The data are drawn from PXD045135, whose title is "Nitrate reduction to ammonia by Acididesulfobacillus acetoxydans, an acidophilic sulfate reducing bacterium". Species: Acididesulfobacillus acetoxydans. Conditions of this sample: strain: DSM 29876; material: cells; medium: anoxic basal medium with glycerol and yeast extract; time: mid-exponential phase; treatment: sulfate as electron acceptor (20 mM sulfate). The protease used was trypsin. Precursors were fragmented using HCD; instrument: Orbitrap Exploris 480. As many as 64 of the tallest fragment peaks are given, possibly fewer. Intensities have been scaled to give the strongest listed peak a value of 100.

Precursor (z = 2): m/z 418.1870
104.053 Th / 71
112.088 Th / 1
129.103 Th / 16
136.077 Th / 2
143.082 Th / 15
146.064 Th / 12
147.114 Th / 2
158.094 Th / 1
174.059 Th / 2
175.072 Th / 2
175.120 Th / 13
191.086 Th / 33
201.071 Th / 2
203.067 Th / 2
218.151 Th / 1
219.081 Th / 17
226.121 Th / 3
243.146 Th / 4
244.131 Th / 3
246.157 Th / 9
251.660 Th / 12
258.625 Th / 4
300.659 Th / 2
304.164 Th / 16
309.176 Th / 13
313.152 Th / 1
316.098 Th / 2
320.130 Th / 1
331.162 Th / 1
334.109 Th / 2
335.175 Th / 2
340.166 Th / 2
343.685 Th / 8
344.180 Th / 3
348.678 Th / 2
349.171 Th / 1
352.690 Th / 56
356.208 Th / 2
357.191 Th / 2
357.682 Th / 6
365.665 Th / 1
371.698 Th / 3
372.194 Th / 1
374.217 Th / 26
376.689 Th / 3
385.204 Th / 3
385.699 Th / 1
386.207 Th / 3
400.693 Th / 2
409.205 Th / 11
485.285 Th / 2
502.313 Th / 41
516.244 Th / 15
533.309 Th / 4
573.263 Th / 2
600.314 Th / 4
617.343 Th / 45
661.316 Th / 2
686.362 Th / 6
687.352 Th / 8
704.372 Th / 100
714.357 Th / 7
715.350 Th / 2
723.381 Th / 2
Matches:
#1 SMTPDER (confidence 90%)
Elemental formula: C32H54N10O14S
Precursor error: +6.3 ppm
Explained intensity: 27%
Backbone bonds with an ion: 4 of 6
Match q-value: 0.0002
From protein: Signal recognition particle protein (ffh, A0A8S0XCP6)
Organism: Acididesulfobacillus acetoxydans
Observed mass: 834.359 Da
Assignments:
- 175.120: y1
- 304.164: y2
- 516.244: y4
- 258.625: y4 2+
- 219.081: b2
- 320.130: b3
- 158.094: y1-NH3
- 365.665: y6-H2O 2+
- 201.071: b2-H2O
- 191.086: a2
- 104.053: imm. M
- 112.088: imm. R-NH3